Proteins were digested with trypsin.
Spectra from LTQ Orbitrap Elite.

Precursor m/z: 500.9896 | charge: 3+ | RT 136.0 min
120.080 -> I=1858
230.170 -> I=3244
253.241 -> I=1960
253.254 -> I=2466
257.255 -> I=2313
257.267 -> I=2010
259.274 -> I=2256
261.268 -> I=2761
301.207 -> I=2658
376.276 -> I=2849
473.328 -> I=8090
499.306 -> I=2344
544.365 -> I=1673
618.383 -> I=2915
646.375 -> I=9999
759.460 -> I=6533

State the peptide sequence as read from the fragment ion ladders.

The neutral mass is 1499.947 Da for the 3+ precursor at m/z 500.9896.

We read the y series from the C-terminus, starting from water plus a proton (19.018):
y1 376.276: +357.258 = K(+229.16)
y2 473.328: +97.052 = P
y3 544.365: +71.037 = A
Subtracting the last y ion from MH+: 956.59 = a stretch that the mass alone does not identify

Reading the b ions from the N-terminus, with a proton (1.007) as the start:
b1 301.207: +300.200 = A with the terminal +229.16
b3 499.306: +198.099 = a gap that fits P + T (order open)
b4 646.375: +147.069 = F
b5 759.460: +113.085 = L/I

Between the cleavages of b 759.460 and y 544.365, by the precursor mass: 198.14 = possibly V + V

The steps fix [+229.1629]-A[198.099]FL[198.14]APK[+229.1629], where a mass stands for residues that they leave open. L = Leu or Ile.

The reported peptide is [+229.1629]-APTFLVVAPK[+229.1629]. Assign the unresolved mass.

Gap 198.099 -> PT (198.100)
Gap 198.14 -> VV (198.137)
Whole peptide: calculated 1499.948 Da, measured 1499.947.

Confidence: confident, 99%
Fragment annotation: 376.276 -> y1 +K[+229.1629], 473.328 -> y2 +P, 544.365 -> y3 +A, 301.207 -> b1 +[+229.1629]-A, 499.306 -> b3 +PT, 646.375 -> b4 +F, 759.460 -> b5 +L, 618.383 -> a4, 120.080 -> imm. F, 230.170 -> intact tag